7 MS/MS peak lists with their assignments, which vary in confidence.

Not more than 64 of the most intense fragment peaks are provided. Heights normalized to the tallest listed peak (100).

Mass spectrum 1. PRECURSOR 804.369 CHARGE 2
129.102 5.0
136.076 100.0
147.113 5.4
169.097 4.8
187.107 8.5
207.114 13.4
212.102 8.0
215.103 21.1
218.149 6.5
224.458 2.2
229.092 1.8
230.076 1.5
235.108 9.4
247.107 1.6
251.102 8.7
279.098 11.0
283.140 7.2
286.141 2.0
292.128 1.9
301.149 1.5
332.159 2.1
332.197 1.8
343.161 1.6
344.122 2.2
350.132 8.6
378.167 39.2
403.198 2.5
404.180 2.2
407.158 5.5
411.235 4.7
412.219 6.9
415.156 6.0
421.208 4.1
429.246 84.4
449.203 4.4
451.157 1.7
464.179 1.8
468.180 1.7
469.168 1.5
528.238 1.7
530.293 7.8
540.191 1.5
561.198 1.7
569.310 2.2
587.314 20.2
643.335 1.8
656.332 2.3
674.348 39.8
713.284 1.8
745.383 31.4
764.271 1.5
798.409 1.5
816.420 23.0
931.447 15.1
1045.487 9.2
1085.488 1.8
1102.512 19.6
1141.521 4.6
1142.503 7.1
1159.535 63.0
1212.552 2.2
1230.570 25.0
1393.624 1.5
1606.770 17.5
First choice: VDYAGGNDAASGTPNAK
Probability: 0.99
Formula: C66H102N20O27
Labelled peaks:
- 147.113: y1
- 218.149: y2
- 332.197: y3
- 429.246: y4
- 530.293: y5
- 587.314: y6
- 674.348: y7
- 745.383: y8
- 816.420: y9
- 931.447: y10
- 1045.487: y11
- 1102.512: y12
- 1159.535: y13
- 1230.570: y14
- 1393.624: y15
- 215.103: b2
- 378.167: b3
- 449.203: b4
- 129.102: y1-H2O
- 411.235: y4-H2O
- 412.219: y4-NH3
- 656.332: y7-H2O
- 798.409: y9-H2O
- 1085.488: y12-NH3
- 1141.521: y13-H2O
- 1142.503: y13-NH3
- 1212.552: y14-H2O
- 187.107: a2
- 421.208: a4
- 207.114: internal-YA-CO
- 212.102: internal-PN
- 229.092: internal-GGN
- 230.076: internal-ND
- 235.108: internal-YA
- 251.102: internal-DY-CO
- 279.098: internal-DY
- 283.140: internal-PNA
- 292.128: internal-YAG
- 343.161: internal-SGTP
- 344.122: internal-GGND
- 350.132: internal-DYA
- 407.158: internal-DYAG
- 136.076: immonium Y

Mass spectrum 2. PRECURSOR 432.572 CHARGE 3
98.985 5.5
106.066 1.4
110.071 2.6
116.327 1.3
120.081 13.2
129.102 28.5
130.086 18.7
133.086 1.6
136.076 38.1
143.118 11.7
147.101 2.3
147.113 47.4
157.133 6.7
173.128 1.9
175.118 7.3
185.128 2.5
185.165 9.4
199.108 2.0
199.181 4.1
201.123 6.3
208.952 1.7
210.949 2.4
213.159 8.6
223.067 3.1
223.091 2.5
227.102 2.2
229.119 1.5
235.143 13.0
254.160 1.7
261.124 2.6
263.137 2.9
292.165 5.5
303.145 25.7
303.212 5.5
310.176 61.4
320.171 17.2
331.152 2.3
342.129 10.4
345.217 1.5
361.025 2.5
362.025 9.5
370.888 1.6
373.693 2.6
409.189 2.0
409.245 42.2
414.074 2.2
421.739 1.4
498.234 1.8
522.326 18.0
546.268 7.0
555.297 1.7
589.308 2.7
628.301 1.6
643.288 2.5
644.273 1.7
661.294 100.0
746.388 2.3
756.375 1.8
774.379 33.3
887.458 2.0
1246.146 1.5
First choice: YRPEDLIVYK
Probability: 0.99
Formula: C61H94N14O17
Labelled peaks:
- 147.113: y1
- 310.176: y2
- 409.245: y3
- 522.326: y4
- 320.171: b2
- 546.268: b4
- 661.294: b5
- 331.152: b5(2+)
- 774.379: b6
- 887.458: b7
- 129.102: y1-H2O
- 130.086: y1-NH3
- 292.165: y2-H2O
- 303.145: b2-NH3
- 643.288: b5-H2O
- 644.273: b5-NH3
- 756.375: b6-H2O
- 746.388: a6
- 185.165: internal-IV-CO
- 199.108: internal-PE-CO
- 201.123: internal-DL-CO
- 213.159: internal-IV
- 227.102: internal-PE
- 229.119: internal-DL
- 235.143: internal-VY-CO
- 254.160: internal-RP
- 263.137: internal-VY
- 342.129: internal-PED
- 498.234: internal-RPED
- 136.076: immonium Y

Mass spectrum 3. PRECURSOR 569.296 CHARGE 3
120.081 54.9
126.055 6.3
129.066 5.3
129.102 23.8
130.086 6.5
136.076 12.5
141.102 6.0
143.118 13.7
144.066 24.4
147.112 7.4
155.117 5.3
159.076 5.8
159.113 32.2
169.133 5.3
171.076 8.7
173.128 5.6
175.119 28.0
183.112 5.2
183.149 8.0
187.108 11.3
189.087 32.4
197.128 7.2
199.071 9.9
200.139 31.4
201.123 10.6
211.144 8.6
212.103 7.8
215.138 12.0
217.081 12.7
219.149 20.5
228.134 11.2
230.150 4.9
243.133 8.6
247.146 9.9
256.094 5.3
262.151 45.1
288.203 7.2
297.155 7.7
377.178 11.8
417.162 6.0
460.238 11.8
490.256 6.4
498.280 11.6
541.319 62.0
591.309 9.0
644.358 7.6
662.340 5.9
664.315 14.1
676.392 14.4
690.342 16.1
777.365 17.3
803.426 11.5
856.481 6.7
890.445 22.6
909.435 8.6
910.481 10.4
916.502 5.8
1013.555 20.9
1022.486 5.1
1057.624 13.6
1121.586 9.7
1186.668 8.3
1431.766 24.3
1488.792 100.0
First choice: DTGGSTEAIFRPNAIR at M+1
Probability: 0.90
Formula: C72H117N23O25
Labelled peaks:
- 175.119: y1
- 288.203: y2
- 1057.624: y9
- 1186.668: y10
- 644.358: y11(2+)
- 1431.766: y13
- 1488.792: y14
- 217.081: b2
- 856.481: y7-NH3
- 199.071: b2-H2O
- 256.094: b3-H2O
- 189.087: a2
- 120.081: immonium F

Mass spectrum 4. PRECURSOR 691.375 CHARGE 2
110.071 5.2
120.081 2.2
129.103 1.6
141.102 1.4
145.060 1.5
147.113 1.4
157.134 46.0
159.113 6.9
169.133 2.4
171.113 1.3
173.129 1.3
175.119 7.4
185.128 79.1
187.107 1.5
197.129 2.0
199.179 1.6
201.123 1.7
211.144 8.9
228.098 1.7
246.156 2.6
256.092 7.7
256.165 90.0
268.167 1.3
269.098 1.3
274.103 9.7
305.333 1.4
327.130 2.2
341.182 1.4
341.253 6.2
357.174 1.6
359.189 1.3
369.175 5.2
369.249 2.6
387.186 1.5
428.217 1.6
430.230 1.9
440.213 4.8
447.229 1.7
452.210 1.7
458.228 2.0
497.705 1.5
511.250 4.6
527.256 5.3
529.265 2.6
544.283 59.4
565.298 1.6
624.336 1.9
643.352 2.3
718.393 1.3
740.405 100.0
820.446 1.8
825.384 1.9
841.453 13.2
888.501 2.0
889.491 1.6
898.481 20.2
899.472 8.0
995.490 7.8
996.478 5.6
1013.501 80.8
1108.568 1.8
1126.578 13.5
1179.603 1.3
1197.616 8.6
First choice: ALALN[+0.9840]GTPVPNSAR
Probability: 0.99
Formula: C59H100N18O20
Labelled peaks:
- 175.119: y1
- 246.156: y2
- 447.229: y4
- 544.283: y5
- 643.352: y6
- 740.405: y7
- 841.453: y8
- 898.481: y9
- 1013.501: y10
- 1126.578: y11
- 1197.616: y12
- 185.128: b2
- 256.165: b3
- 369.249: b4
- 527.256: y5-NH3
- 995.490: y10-H2O
- 996.478: y10-NH3
- 1108.568: y11-H2O
- 1179.603: y12-H2O
- 624.336: b7-H2O
- 157.134: a2
- 341.253: a4
- 169.133: internal-PV-CO
- 197.129: internal-PV
- 256.092: internal-N[+0.9840]GT-H2O
- 274.103: internal-N[+0.9840]GT
- 357.174: internal-ALN[+0.9840]G
- 387.186: internal-LN[+0.9840]GT

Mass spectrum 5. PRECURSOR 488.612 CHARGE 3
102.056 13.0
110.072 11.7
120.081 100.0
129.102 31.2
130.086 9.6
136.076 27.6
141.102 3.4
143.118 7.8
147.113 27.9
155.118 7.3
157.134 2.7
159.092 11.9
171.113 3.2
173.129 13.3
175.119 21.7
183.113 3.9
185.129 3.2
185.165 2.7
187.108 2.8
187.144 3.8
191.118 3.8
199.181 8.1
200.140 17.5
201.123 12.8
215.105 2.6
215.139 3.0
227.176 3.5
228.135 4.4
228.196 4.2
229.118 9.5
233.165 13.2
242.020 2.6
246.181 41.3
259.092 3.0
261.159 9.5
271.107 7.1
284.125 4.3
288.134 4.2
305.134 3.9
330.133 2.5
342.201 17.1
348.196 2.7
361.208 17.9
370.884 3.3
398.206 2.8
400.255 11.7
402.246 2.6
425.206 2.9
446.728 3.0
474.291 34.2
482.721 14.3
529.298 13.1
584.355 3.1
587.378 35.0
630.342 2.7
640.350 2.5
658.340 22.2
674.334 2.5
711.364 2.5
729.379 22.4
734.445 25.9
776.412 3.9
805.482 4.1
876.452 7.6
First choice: KSAIEEAFLLDVK at M+1
Probability: 0.99
Formula: C67H111N15O21
Labelled peaks:
- 147.113: y1
- 246.181: y2
- 361.208: y3
- 474.291: y4
- 587.378: y5
- 734.445: y6
- 805.482: y7
- 400.255: b4
- 529.298: b5
- 658.340: b6
- 729.379: b7
- 876.452: b8
- 129.102: y1-H2O
- 130.086: y1-NH3
- 711.364: b7-H2O
- 630.342: a6
- 157.134: internal-AI-CO
- 185.129: internal-AI
- 187.108: internal-DV-CO
- 199.181: internal-LL-CO
- 201.123: internal-LD-CO
- 215.105: internal-DV
- 227.176: internal-LL
- 229.118: internal-LD
- 233.165: internal-FL-CO
- 259.092: internal-EE
- 261.159: internal-FL
- 342.201: internal-LLD
- 102.056: immonium E
- 120.081: immonium F

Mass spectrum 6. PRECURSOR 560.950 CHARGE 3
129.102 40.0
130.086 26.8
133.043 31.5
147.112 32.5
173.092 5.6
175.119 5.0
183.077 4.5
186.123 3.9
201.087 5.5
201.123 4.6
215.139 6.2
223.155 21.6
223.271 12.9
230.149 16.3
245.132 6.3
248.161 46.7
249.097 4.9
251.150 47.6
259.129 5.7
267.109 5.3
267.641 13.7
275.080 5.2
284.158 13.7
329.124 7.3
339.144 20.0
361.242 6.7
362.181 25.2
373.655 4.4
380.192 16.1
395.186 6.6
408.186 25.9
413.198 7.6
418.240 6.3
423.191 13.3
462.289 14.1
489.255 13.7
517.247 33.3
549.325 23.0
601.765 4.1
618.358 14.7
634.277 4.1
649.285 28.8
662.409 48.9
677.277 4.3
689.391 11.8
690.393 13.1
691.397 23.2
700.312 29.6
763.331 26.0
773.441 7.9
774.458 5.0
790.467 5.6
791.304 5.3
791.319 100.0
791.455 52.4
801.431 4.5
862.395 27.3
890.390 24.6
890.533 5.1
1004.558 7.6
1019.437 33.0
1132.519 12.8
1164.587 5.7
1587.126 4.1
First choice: HLEHC[+57.0215]NVELSTLTK
Probability: 0.99
Formula: C71H117N21O24S
From protein: Adenosylhomocysteinase (BJF96_g5168, A0A2J8F7L7)
Labelled peaks:
- 147.112: y1
- 248.161: y2
- 361.242: y3
- 462.289: y4
- 549.325: y5
- 662.409: y6
- 791.455: y7
- 890.533: y8
- 1004.558: y9
- 1164.587: y10
- 251.150: b2
- 380.192: b3
- 517.247: b4
- 259.129: b4(2+)
- 677.277: b5
- 339.144: b5(2+)
- 791.319: b6
- 890.390: b7
- 1019.437: b8
- 1132.519: b9
- 129.102: y1-H2O
- 130.086: y1-NH3
- 230.149: y2-H2O
- 773.441: y7-H2O
- 362.181: b3-H2O
- 601.765: b10-NH3(2+)
- 223.155: a2
- 489.255: a4
- 649.285: a5
- 763.331: a6
- 862.395: a7
- 201.123: internal-LS
- 215.139: internal-TL
- 249.097: internal-EH-H2O
- 267.109: internal-EH
- 275.080: internal-C[+57.0215]N
- 133.043: immonium C(cam)

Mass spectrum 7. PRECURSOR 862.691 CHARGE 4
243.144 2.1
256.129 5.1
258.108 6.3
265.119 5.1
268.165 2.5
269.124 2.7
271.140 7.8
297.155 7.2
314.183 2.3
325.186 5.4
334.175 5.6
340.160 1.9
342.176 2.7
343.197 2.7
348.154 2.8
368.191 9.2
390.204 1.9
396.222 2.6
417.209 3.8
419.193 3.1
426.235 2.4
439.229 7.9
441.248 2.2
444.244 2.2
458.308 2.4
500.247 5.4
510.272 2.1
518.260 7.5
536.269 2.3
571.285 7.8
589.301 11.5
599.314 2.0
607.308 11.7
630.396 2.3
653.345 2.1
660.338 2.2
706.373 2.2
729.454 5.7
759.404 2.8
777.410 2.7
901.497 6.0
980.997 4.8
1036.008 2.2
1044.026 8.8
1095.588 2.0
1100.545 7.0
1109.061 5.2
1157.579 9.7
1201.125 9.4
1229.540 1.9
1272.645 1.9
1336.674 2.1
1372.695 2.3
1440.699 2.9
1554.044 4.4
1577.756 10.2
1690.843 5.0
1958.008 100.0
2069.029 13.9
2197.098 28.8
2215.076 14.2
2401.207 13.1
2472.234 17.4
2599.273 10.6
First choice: AVYTTAVAAGAASVQEPGLLHDETH[+57.0215]GDVATAVIR
Probability: 0.70
Labelled peaks:
- 458.308: y4
- 630.396: y6
- 729.454: y7
- 901.497: y9
- 1095.588: y10
- 1440.699: y13
- 1577.756: y14
- 1690.843: y15
- 1958.008: y18
- 653.345: y18(3+)
- 1044.026: y19(2+)
- 2215.076: y20
- 1157.579: y21(2+)
- 2401.207: y22
- 2472.234: y23
- 334.175: b3
- 536.269: b5
- 607.308: b6
- 706.373: b7
- 777.410: b8
- 2069.029: y19-H2O
- 2197.098: y20-H2O
- 417.209: b4-H2O
- 518.260: b5-H2O
- 589.301: b6-H2O
- 759.404: b8-H2O
- 258.108: internal-QE
- 265.119: internal-YT
- 268.165: internal-PGL
- 271.140: internal-AAGA
- 343.197: internal-TAVA

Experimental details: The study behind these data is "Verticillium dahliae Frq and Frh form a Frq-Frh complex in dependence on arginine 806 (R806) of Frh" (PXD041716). The biological material was derived from Verticillium dahliae JR2. The study tests whether the clock proteins Frq and Frh of the plant pathogenic fungus Verticillium dahliae form a complex, and whether this depends on arginine 806 of Frh. GFP pull-downs from strains expressing Frh-GFP or Frh(R806H)-GFP were compared with a wild-type control carrying free GFP, in three biological replicates. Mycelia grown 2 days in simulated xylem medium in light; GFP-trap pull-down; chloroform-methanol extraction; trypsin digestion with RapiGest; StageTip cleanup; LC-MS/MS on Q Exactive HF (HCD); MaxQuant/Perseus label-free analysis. The protein sample was treated with trypsin for digestion. Note that the instrument was Q Exactive HF. Where isotope peaks gave a fragment's charge, it was converted to its singly charged m/z.